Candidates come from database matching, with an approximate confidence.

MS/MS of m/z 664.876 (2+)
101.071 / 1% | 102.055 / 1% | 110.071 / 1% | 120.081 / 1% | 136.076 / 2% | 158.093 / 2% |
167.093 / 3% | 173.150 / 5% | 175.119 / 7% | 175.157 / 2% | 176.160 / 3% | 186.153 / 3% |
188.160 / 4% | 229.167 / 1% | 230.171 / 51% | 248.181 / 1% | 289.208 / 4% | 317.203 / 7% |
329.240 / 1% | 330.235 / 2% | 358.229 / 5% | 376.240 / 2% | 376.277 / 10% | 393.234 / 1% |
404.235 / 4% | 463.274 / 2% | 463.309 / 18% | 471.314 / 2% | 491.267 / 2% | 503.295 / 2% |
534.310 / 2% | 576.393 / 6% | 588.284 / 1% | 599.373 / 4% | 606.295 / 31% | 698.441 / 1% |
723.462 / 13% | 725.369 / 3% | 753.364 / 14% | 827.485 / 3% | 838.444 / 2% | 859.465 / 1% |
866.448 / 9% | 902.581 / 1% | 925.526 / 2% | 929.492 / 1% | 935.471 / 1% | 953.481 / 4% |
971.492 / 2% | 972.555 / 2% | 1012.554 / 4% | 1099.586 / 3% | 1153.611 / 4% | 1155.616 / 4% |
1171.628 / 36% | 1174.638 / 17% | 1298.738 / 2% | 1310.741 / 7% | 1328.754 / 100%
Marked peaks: 376.277 [y1], 463.309 [y2], 576.393 [y3], 723.462 [y4], 925.526 [y6], 1012.554 [y7], 317.203 [b1], 404.235 [b2], 491.267 [b3], 606.295 [b4], 753.364 [b5], 866.448 [b6], 953.481 [b7], 588.284 [b4-H2O], 935.471 [b7-H2O], 289.208 [a1], 376.240 [a2], 463.274 [a3], 725.369 [a5], 1328.754 [precursor], 120.081 [imm F], 230.171 [intact tag]
Peptide: [TMT6plex]-SSSDFISK[TMT6plex]
Conf.: very strong, 99%
Chemical formula: C53[13C]8H99N11[15N]2O19 | Theoretical neutral mass: 1327.7389 Da | Protein: Microtubule-associated tumor suppressor 1 (MTUS1, Q9ULD2) | Organism: Homo sapiens | Precursor neutral mass: 1327.737 Da | Order not fixed by the main ion series: none

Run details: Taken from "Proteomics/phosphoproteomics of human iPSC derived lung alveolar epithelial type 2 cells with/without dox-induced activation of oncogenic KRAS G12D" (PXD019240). Taxon: Homo sapiens. Experimental condition: strain: iPSC line with NKX2-1 GFP and SFTPC tdTomato reporters; material: iPSC-derived alveolar epithelial type 2 cells; genotype: doxycycline-inducible KRAS G12D in AAVS1; extract: whole proteome; tmt mix: doxycycline vs vehicle. Digested with trypsin. These spectra were measured on Q Exactive HF-X. Charge deconvolution was applied to those fragments whose charge was readable.